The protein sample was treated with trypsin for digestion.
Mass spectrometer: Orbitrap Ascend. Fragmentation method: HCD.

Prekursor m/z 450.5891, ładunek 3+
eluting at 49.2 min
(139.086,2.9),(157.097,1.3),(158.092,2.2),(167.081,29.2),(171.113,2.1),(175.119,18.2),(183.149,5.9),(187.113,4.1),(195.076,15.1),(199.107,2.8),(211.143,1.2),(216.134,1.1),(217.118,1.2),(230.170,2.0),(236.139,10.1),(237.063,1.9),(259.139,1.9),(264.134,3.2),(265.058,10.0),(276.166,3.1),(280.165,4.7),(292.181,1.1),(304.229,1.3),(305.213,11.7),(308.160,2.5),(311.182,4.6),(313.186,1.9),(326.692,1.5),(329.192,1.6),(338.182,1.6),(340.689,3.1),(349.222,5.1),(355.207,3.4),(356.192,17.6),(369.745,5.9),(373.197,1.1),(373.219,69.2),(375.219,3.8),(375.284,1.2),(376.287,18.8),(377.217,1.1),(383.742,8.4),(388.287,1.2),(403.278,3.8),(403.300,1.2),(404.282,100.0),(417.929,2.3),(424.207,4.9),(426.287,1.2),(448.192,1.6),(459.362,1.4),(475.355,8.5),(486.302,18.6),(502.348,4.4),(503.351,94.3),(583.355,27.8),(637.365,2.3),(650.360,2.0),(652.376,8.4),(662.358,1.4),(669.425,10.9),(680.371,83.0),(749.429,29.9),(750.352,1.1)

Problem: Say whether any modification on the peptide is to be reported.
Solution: Yes. To be listed: a TMTpro tag on the N-terminus and phosphorylation on S4.

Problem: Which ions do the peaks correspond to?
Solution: b1 404.282, b2 503.351, y3 373.219, y7-H3PO4 749.429, y5 583.355, a1 376.287, y4 486.302, y1 175.119, y3-NH3 356.192, whole tag 305.213, b4-H3PO4 669.425, PS(+79.97) internal 265.058, a2 475.355, y6-H3PO4 652.376, PL-CO internal 183.149, y7++ 424.207, y3++ 187.113, y7-H3PO4++ 375.219, y3-H2O 355.207, y2 276.166, PT internal 199.107, prec-H3PO4+++ 417.929, y1-NH3 158.092, PT-CO internal 171.113, y2-NH3 259.139, PS(+79.97)-CO internal 237.063, y6-H3PO4++ 326.692, PL internal 211.143, y6 750.352, y5++ 292.181

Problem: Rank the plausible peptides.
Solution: (+304.21)-VVPS(+79.97)PLPTR [0.99]

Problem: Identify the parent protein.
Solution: Calcium-regulated heat-stable protein 1 (CARHSP1, Q9Y2V2), residues 38 to 46.

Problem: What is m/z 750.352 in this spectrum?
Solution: It is y6 at m/z 750.352: the last 6 residues (SPLPTR), charge 1+.

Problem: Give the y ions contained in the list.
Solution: y1, y2, y3, y4, y5, y6 and y7.

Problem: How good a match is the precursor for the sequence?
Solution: The expected m/z is 450.5886, making the error +1.1 ppm.